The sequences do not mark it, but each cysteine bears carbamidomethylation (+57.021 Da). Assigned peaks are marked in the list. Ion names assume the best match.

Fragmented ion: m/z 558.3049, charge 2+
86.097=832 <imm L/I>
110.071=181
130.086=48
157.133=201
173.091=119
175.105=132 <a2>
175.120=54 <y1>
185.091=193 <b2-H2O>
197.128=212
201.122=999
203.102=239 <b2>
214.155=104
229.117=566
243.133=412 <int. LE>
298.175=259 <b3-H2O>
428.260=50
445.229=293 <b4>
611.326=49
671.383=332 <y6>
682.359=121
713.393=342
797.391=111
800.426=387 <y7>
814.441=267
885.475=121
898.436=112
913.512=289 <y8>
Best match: TTLEIPASQR
Certainty: strong, 90%
PTMs: none | Formula: C47H82N14O17 | Calculated mass: 1114.5982 Da | Error: -2.7 ppm | Backbone bonds with an ion: 4 of 9 | Protein match: Periplasmic beta-glucosidase (bglX, Q88N13) | Position in protein: 521-530 | Species: Pseudomonas putida | Measured neutral mass: 1114.595 Da

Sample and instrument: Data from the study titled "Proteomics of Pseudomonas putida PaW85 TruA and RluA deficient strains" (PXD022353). This one is from Pseudomonas putida KT2440. Recorded for this sample: strain: PaW85 (KT2440 isogenic); material: whole cells; genotype: truA deletion; medium: M9 glucose + casamino acids; time: mid-log phase. Proteins were digested with trypsin. The spectra were recorded on LTQ Orbitrap XL.